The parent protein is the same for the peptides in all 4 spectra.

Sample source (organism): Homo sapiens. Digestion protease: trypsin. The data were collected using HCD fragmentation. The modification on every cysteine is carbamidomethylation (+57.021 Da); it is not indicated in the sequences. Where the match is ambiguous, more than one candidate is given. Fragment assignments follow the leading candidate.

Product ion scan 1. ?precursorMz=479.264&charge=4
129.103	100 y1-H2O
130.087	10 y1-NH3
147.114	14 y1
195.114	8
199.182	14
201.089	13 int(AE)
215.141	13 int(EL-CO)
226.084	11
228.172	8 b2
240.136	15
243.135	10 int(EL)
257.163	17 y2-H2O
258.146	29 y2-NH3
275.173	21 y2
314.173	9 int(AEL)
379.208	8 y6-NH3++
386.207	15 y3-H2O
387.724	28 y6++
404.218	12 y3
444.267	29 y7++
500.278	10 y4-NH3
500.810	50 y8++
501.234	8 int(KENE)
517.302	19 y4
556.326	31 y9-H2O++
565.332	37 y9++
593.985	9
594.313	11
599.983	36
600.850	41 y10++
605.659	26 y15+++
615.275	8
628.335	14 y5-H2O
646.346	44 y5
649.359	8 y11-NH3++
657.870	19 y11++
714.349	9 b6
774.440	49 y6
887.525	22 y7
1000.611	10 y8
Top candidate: VKENENAELLKELEQK
Probability correct: 99%

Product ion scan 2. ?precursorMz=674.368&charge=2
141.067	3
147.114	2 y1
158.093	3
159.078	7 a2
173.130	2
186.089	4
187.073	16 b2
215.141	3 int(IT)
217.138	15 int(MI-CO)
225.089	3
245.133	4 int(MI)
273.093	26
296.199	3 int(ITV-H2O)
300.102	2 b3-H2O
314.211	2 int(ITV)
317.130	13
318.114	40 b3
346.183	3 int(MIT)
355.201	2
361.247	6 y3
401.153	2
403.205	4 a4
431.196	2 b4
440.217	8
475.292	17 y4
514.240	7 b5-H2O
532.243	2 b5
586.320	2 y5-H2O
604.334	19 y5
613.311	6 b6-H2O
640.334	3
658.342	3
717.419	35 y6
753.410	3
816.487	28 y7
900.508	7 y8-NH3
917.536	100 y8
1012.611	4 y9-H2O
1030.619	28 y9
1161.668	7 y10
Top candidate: N(deam)AMITVLENTIK
Probability correct: 99%

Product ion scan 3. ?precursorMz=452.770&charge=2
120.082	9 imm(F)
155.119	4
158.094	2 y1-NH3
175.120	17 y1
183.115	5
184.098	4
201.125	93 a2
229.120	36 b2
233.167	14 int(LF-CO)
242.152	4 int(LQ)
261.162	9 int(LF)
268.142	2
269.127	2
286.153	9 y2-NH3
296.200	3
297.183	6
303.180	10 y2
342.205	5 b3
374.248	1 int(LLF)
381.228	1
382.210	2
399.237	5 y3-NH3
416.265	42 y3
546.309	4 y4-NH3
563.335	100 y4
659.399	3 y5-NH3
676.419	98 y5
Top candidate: N(deam)LLFLQR
Probability correct: 99%

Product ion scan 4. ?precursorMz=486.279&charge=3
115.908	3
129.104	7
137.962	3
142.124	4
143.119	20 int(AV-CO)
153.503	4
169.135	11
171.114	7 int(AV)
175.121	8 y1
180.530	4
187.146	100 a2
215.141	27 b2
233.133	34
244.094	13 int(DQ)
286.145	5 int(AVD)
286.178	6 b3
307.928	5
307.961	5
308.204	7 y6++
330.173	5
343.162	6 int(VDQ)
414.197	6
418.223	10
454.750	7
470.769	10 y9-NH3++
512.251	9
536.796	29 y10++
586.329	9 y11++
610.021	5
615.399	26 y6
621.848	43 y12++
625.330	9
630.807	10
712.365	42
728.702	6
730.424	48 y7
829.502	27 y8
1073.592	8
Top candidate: TLAVDQVN(deam)GGKVVR
Probability correct: 99%

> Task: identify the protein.
Coiled-coil domain-containing protein 92 (CCDC92, Q53HC0).

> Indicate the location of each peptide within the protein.
NLLFLQR (33-39), VKENENAELLKELEQK (97-112), NAMITVLENTIK (113-124), TLAVDQVNGGKVVR (309-322).

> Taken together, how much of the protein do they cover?
Coverage = 49/331 residues = 15%.